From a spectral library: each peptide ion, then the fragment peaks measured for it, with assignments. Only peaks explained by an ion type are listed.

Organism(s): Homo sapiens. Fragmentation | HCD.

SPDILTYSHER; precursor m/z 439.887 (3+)
110.072 9 imm(H)
136.076 44 imm(Y)
157.097 47 a2
175.119 23 y1
185.092 33 b2
187.144 10 internal-LT-CO
199.181 12 internal-IL-CO
201.123 71 internal-DI-CO
213.087 49 internal-PD
215.139 10 internal-LT
221.114 13 y3++
225.099 5 internal-SH
227.176 6 internal-IL
229.118 36 internal-DI
264.630 13 y4++
282.109 10 b3-H2O
300.119 30 b3
304.162 18 y2
326.171 21 internal-PDI
342.204 7 internal-DIL
346.162 16 y5++
385.209 10 a4
387.679 6 y6-H2O++
396.686 24 y6++
410.875 42 y10+++
413.204 9 b4
424.193 4 y3-NH3
443.252 4 internal-DILT
444.220 10 y7-H2O++
453.227 30 y7++
500.763 4 y8-H2O++
509.770 8 y8++
511.228 4 y4-NH3
528.253 84 y4
540.306 4 internal-PDILT
567.284 16 y9++
609.325 3 b6-H2O
673.307 4 y5-H2O
674.294 5 y5-NH3
691.316 75 y5
774.352 8 y6-H2O
775.343 5 y6-NH3
792.363 100 y6
887.438 5 y7-H2O
905.448 51 y7
Assignment confidence: confident, 99%

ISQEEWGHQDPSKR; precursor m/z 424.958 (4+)
110.072 16 imm(H)
159.092 21 imm(W)
167.094 3 internal-GH-CO
173.129 17 a2
175.120 27 y1
195.089 7 internal-GH
201.124 15 b2
216.099 32 internal-SQ
241.083 9 internal-EE-H2O
244.154 45 y4++
259.094 3 internal-EE
345.141 5 internal-SQE
356.693 5 y6-H2O++
390.246 18 y3
434.226 25 y7++
438.175 11 internal-GHQD
462.737 34 y8++
487.301 100 y4
555.778 33 y9++
602.329 11 y5
611.294 18 y10-H2O++
620.301 20 y10++
675.816 18 y11-H2O++
676.316 19 y11-H2O++ isotope
684.820 64 y11++
730.387 20 y6
740.335 20 y12-NH3++
867.449 3 y7
924.470 7 y8
Assignment confidence: confident, 99%

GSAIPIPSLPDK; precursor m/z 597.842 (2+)
129.103 11 y1-H2O
130.087 3 y1-NH3
147.113 6 y1
167.082 2 internal-PS-H2O
173.129 2 internal-SL-CO
183.150 17 internal-IP-CO
185.093 2 internal-PS
198.088 69 b3-H2O
201.124 2 internal-SL
211.145 13 internal-IP
216.099 35 b3
262.141 2 y2
280.166 10 internal-IPS-H2O
298.177 8 internal-IPS
301.188 30 a4
311.173 2 b4-H2O
328.685 3 y6++
329.183 12 b4
341.183 4 y3-H2O
359.193 32 y3
395.230 5 internal-PIPS
426.237 2 b5
433.754 3 y8++
472.279 5 y4
508.315 12 internal-PIPSL
510.257 4 internal-PSLPD
638.355 3 y6-H2O
656.363 80 y6
769.448 4 y7
848.492 2 y8-H2O
866.500 100 y8
979.585 2 y9
Assignment confidence: confident, 99%

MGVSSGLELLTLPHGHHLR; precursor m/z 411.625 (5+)
102.055 22 imm(E)
104.053 11 imm(M)
110.072 17 imm(H)
175.119 32 y1
288.203 10 y2
378.705 54 y6++
425.262 8 y3
427.231 100 y7++
483.773 18 y8++
491.227 8 a6
501.212 5 b6-H2O
519.222 9 b6
534.297 37 y9++
562.320 11 y4
590.836 10 y10++
591.339 13 y10++ isotope
619.343 40 y5
756.399 12 y6
853.455 40 y7
Assignment confidence: confident, 99%

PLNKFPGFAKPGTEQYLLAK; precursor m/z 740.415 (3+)
120.081 20 imm(F)
129.103 78 y1-H2O
130.087 9 y1-NH3
136.076 68 imm(Y)
147.113 16 y1
155.082 11 internal-PG
183.150 36 a2
200.140 15 y2-H2O
211.145 20 b2
218.151 17 y2
243.148 16 internal-NK
302.151 15 internal-FPG
325.188 23 b3
331.234 10 y3
373.188 22 internal-PGFA
453.284 25 b4
501.284 28 internal-PGFAK
550.819 17 b10++
560.309 34 y10++
582.341 23 b5-H2O
600.352 37 b5
624.359 9 y11++
810.446 62 y15++
875.466 7 y16-NH3++
883.979 25 y16++
884.483 33 y16++ isotope
901.502 8 b8
948.023 6 y17++
955.504 6 b9-NH3
972.535 21 b9
1005.052 14 y18++
1022.547 8 y9
1100.632 10 b10
1119.609 100 y10
Assignment confidence: confident, 99%

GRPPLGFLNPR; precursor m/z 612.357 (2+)
112.088 9 imm(R-NH3)
120.081 60 imm(F)
157.109 4 y1-H2O
158.093 4 y1-NH3
175.120 19 y1
183.150 7 internal-PL-CO
197.104 100 b2-NH3
200.140 26 internal-LN-CO
211.145 3 internal-PL
214.131 49 b2
228.136 8 internal-LN
255.147 25 y2-NH3
272.173 11 y2
369.191 7 y3-NH3
512.291 4 internal-PPLGF
578.343 3 b6
625.375 4 internal-PPLGFL
646.372 3 y5
703.392 15 y6
725.413 9 b7
810.503 7 a8
816.479 9 y7
838.500 5 b8
913.531 20 y8
924.547 9 a9
952.541 13 b9
993.559 6 y9-NH3
1010.584 66 y9
Assignment confidence: confident, 99%